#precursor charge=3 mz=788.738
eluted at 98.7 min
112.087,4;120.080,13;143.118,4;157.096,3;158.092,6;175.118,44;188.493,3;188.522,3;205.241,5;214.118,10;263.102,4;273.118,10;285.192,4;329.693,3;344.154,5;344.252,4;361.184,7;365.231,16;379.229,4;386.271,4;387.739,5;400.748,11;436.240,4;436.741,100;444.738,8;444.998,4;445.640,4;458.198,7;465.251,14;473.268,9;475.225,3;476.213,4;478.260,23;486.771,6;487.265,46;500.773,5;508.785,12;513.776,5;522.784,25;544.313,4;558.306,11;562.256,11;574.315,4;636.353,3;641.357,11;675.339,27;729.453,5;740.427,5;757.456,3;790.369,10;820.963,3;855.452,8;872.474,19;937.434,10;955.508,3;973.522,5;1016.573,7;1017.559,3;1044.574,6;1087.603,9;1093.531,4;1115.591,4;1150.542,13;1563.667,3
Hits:
1. (+229.16)-RGTGGVDTAAVGGVFDISNADR 0.99
Modifications: a TMT 6/10/11-plex tag on the N-terminus
Theoretical neutral mass: 2363.2032 Da
Backbone bonds with an ion: 16 of 21
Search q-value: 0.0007
Protein: creatine kinase (CKB, A0A671XBF3)
Species: Sparus aurata
Residues the ladder does not order: G2-G5, G13-V14, A20-D21
Labelled peaks:
112.087,4 (imm(R-NH3));120.080,13 (imm(F));143.118,4 (?);157.096,3 (int GV);158.092,6 (y1-NH3);175.118,44 (y1);188.493,3 (?);188.522,3 (?);205.241,5 (?);214.118,10 (int GGV);263.102,4 (int FD);273.118,10 (y2-NH3);285.192,4 (?);329.693,3 (b5²⁺);344.154,5 (y3-NH3);344.252,4 (?);361.184,7 (y3);365.231,16 (?);379.229,4 (b6²⁺);386.271,4 (b1);387.739,5 (?);400.748,11 (?);436.240,4 (?);436.741,100 (b7²⁺);444.738,8 (?);444.998,4 (?);445.640,4 (?);458.198,7 (y4-NH3);465.251,14 (?);473.268,9 (?);475.225,3 (y4);476.213,4 (?);478.260,23 (b8-H2O²⁺);486.771,6 (?);487.265,46 (b8²⁺);500.773,5 (?);508.785,12 (?);513.776,5 (b9-H2O²⁺);522.784,25 (b9²⁺);544.313,4 (?);558.306,11 (b10²⁺);562.256,11 (y5);574.315,4 (?);636.353,3 (b12²⁺);641.357,11 (b5-NH3);675.339,27 (y6);729.453,5 (a6);740.427,5 (b6-NH3);757.456,3 (b6);790.369,10 (y7);820.963,3 (?);855.452,8 (b7-NH3);872.474,19 (b7);937.434,10 (y8);955.508,3 (b8-H2O);973.522,5 (b8);1016.573,7 (a9);1017.559,3 (?);1044.574,6 (b9);1087.603,9 (a10);1093.531,4 (y10);1115.591,4 (b10);1150.542,13 (y11);1563.667,3 (?)

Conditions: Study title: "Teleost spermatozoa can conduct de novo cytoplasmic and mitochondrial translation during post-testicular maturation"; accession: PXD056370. Sample source (organism): Sparus aurata. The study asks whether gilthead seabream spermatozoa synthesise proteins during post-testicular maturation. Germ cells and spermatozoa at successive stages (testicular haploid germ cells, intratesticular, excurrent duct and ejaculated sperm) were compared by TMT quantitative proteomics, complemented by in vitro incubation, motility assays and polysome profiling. The sample was digested using trypsin. The method of fragmentation was HCD.